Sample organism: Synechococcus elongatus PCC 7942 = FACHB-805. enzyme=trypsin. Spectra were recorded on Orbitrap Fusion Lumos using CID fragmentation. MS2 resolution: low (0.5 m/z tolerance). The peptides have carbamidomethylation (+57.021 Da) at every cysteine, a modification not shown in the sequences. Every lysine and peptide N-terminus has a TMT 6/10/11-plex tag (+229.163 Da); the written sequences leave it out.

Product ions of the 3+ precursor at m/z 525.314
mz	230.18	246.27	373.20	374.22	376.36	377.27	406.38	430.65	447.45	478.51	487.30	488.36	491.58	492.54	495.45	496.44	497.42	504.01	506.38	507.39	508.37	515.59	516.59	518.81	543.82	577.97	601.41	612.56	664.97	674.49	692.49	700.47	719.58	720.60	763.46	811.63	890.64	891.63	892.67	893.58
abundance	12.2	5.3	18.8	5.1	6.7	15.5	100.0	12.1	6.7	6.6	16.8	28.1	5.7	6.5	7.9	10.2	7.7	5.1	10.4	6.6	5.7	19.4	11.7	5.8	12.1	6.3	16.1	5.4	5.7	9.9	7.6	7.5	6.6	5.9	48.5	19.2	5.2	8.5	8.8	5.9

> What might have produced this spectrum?
LTFTAPLINQAR
Reliability: 99%
Also possible: none found

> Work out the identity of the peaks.
406.38: y7 2+; 763.46: b5; 488.36: y4; 811.63: y7; 487.30: b7 2+; 601.41: y5; 543.82: b8 2+; 430.65: b6 2+; 674.49: b4-H2O; 692.49: b4; 700.47: b11 2+; 478.51: b7-H2O 2+; 492.54: y9 2+; 664.97: b10 2+; 246.27: y2

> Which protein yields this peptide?
6-phosphogluconolactonase (pgl, Q31QV8), residues 176 to 187; it is shared, with other genes numbering 1.

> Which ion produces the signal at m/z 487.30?
The m/z 487.30 peak is b7 2+, meaning the first 7 residues (LTFTAPL), charge 2+.

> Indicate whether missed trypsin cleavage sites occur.
None present.